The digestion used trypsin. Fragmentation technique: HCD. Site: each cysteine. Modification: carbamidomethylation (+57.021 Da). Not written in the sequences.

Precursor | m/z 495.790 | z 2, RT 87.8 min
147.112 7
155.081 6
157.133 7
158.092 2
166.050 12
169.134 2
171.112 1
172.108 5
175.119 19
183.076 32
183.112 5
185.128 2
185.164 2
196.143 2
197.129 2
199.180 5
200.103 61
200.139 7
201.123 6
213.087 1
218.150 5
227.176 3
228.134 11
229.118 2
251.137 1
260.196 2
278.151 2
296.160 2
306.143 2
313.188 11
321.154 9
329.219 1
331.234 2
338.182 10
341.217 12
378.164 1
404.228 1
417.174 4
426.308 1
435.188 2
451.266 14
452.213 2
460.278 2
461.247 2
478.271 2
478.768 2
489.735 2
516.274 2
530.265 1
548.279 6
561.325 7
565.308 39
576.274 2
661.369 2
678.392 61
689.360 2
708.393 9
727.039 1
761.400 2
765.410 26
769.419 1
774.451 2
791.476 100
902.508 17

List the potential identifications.
* AQLLNIYR	0.99

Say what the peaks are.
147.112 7 ?
155.081 6 ?
157.133 7 ?
158.092 2 y1-17
166.050 12 ?
169.134 2 ?
171.112 1 ?
172.108 5 a2
175.119 19 y1
183.076 32 b2-17
183.112 5 ?
185.128 2 ?
185.164 2 ?
196.143 2 ?
197.129 2 ?
199.180 5 int LL-28
200.103 61 b2
200.139 7 ?
201.123 6 ?
213.087 1 ?
218.150 5 ?
227.176 3 int LL
228.134 11 ?
229.118 2 ?
251.137 1 ?
260.196 2 ?
278.151 2 ?
296.160 2 b3-17
306.143 2 ?
313.188 11 b3
321.154 9 y2-17
329.219 1 ?
331.234 2 ?
338.182 10 y2
341.217 12 int LLN
378.164 1 ?
404.228 1 ?
417.174 4 ?
426.308 1 ?
435.188 2 ?
451.266 14 y3
452.213 2 ?
460.278 2 ?
461.247 2 ?
478.271 2 ?
478.768 2 ?
489.735 2 ?
516.274 2 ?
530.265 1 ?
548.279 6 y4-17
561.325 7 ?
565.308 39 y4
576.274 2 ?
661.369 2 y5-17
678.392 61 y5
689.360 2 ?
708.393 9 ?
727.039 1 ?
761.400 2 ?
765.410 26 ?
769.419 1 ?
774.451 2 y6-17
791.476 100 y6
902.508 17 y7-17
Another precursor seems to contribute: GGLGFTEIAK/2 at m/z 496.77, with y1 147.112, y2 218.150, b3 228.134, y3 331.234, y4 460.278, y5 561.325, y6 708.393, y7 765.410